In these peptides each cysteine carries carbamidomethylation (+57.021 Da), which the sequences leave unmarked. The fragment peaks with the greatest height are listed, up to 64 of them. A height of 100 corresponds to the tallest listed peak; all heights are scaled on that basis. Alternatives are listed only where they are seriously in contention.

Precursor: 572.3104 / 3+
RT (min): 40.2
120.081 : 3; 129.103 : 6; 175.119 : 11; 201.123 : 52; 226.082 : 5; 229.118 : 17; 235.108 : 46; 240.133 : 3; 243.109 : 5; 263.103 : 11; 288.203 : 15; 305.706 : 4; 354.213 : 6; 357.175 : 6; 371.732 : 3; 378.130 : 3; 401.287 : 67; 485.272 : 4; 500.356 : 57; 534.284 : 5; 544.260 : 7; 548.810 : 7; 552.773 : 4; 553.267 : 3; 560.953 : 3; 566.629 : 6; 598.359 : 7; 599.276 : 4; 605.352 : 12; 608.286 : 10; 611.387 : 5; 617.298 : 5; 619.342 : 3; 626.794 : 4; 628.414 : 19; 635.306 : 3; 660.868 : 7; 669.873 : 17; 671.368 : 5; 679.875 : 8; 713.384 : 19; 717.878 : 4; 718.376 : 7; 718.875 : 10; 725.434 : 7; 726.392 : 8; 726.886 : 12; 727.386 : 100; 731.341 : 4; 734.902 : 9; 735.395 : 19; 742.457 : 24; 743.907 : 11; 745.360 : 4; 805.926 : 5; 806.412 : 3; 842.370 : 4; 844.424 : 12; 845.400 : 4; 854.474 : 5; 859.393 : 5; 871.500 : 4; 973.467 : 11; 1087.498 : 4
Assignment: DLQKLDMENQVLLR
Match confidence: confident, 99%
Other possibilities: nothing close
Mods: none
Molecular formula: C73H127N21O24S
Monoisotopic mass: 1713.9084 Da
Mass error: +0.6 ppm
Bonds covered: 12 of 13
Neutral mass: 1713.909 Da
Order not fixed by the main ion series: D1-L2
Ion assignments:
120.081 : 3 = ?; 129.103 : 6 = ?; 175.119 : 11 = y1; 201.123 : 52 = a2; 226.082 : 5 = ?; 229.118 : 17 = b2; 235.108 : 46 = ?; 240.133 : 3 = ?; 243.109 : 5 = int NQ; 263.103 : 11 = ?; 288.203 : 15 = y2; 305.706 : 4 = ?; 354.213 : 6 = ?; 357.175 : 6 = b3; 371.732 : 3 = y6^2; 378.130 : 3 = ?; 401.287 : 67 = y3; 485.272 : 4 = b4; 500.356 : 57 = y4; 534.284 : 5 = ?; 544.260 : 7 = b9^2; 548.810 : 7 = ?; 552.773 : 4 = ?; 553.267 : 3 = ?; 560.953 : 3 = ?; 566.629 : 6 = ?; 598.359 : 7 = b5; 599.276 : 4 = b10-H2O^2; 605.352 : 12 = ?; 608.286 : 10 = b10^2; 611.387 : 5 = y5-NH3; 617.298 : 5 = ?; 619.342 : 3 = ?; 626.794 : 4 = ?; 628.414 : 19 = y5; 635.306 : 3 = ?; 660.868 : 7 = ?; 669.873 : 17 = ?; 671.368 : 5 = y11-NH3^2; 679.875 : 8 = y11^2; 713.384 : 19 = b6; 717.878 : 4 = ?; 718.376 : 7 = ?; 718.875 : 10 = ?; 725.434 : 7 = y6-NH3; 726.392 : 8 = ?; 726.886 : 12 = ?; 727.386 : 100 = ?; 731.341 : 4 = ?; 734.902 : 9 = y12-H2O^2; 735.395 : 19 = y12-NH3^2; 742.457 : 24 = y6; 743.907 : 11 = y12^2; 745.360 : 4 = ?; 805.926 : 5 = ?; 806.412 : 3 = ?; 842.370 : 4 = ?; 844.424 : 12 = b7; 845.400 : 4 = ?; 854.474 : 5 = y7-NH3; 859.393 : 5 = ?; 871.500 : 4 = y7; 973.467 : 11 = b8; 1087.498 : 4 = ?

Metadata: Conditions of this sample: run type: standard. Fragmented using HCD. Material: synthetic peptides.